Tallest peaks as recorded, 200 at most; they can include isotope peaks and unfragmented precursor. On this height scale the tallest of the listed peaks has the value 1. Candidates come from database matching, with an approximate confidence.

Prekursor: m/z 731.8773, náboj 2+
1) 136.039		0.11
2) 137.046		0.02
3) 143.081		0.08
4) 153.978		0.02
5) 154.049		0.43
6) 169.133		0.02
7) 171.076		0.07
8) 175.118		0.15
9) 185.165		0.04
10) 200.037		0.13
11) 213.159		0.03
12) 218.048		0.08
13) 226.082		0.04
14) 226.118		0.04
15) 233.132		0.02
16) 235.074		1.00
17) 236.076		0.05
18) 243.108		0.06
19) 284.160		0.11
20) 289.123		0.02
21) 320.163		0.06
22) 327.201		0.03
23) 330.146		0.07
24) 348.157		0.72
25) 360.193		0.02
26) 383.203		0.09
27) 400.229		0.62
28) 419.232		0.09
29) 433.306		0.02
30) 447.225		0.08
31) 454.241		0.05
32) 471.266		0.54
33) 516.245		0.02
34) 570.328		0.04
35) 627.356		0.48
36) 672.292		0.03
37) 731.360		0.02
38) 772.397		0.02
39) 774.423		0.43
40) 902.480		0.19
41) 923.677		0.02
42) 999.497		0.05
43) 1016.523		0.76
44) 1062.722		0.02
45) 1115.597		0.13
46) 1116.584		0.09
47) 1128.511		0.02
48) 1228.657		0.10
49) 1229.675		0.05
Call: SM[Oxidation]LVNQFGVAPQR
Posterior probability: 99%
Modified residues: oxidation on M2
Theoretical neutral mass: 1461.7398 Da
Backbone bonds with an ion: 10 of 12
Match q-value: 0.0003
Annotation: 171.076 (b2-CH4SO), 175.118 (y1), 185.165 (int(LV-CO)), 213.159 (int(LV)), 226.118 (int(PQ)), 235.074 (b2), 236.076 (b2 13C), 243.108 (int(NQ)), 284.160 (b3-CH4SO), 320.163 (a3), 327.201 (int(LVN)), 330.146 (b3-H2O), 348.157 (b3), 360.193 (int(M[Oxidation]LV)), 383.203 (y3-NH3), 400.229 (y3), 419.232 (a4), 447.225 (b4), 454.241 (y4-NH3), 471.266 (y4), 570.328 (y5), 627.356 (y6), 772.397 (b7-CH4SO), 774.423 (y7), 902.480 (y8), 999.497 (y9-NH3), 1016.523 (y9), 1115.597 (y10)

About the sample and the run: Peptides were produced with trypsin as the protease. For these measurements the instrument was Q Exactive. Multiply charged fragments may be listed at their singly charged m/z, since the data were charge-deconvoluted.